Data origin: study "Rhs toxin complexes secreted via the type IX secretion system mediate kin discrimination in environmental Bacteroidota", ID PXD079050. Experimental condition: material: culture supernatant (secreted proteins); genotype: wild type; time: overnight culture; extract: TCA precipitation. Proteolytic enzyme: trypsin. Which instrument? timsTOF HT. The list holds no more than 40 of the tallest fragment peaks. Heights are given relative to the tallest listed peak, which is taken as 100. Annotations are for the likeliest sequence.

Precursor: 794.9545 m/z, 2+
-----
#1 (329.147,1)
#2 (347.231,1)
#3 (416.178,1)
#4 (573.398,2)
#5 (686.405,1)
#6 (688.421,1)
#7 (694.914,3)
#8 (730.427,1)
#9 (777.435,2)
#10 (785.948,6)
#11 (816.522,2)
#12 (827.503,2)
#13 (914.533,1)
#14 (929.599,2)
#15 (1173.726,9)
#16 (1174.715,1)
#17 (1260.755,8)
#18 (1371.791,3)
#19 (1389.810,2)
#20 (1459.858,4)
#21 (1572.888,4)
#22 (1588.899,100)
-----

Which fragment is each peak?
329.147 (b_3+), 347.231 (y_3+), 416.178 (b_4+), 573.398 (y_5+), 686.405 (y_12-NH3++), 688.421 (y_6+), 694.914 (y_12++), 730.427 (y_13++), 785.948 (prec-H2O++), 816.522 (y_7+), 929.599 (y_8+), 1173.726 (y_10+), 1260.755 (y_11+), 1371.791 (y_12-NH3+), 1459.858 (y_13+), 1588.899 (prec+)

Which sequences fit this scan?
EAQSPFLKDLLSIK
Match confidence: 99%
Other possibilities: none close

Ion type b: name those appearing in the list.
b3 and b4.

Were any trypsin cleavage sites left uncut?
1 missed: after K8.

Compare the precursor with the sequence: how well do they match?
Since the calculated m/z is 794.9509, the error works out to +4.6 ppm.